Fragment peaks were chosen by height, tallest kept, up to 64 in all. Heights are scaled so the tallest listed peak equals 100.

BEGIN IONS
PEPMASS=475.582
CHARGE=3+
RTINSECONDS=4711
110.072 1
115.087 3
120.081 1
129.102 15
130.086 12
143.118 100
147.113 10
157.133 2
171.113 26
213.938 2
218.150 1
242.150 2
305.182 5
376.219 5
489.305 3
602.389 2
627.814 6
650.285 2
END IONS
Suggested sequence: LGDPIDSVHGMRK 0.60 or other 0.40
Assignments: immonium H at 110.072; y1-H2O at 129.102; y1-NH3 at 130.086; a2 at 143.118; y1 at 147.113; b2 at 171.113; y11²⁺ at 627.814

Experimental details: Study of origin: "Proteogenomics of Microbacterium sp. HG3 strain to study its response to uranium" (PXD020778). Sample organism: Microbacterium sp. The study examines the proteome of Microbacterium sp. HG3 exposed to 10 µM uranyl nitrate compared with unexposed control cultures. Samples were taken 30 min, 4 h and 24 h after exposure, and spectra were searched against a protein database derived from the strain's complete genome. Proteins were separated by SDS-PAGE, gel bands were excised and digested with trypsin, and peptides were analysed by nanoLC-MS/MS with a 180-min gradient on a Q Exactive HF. Recorded for this sample: strain: HG3. The proteins had been digested by trypsin. The spectra were recorded on Q Exactive HF.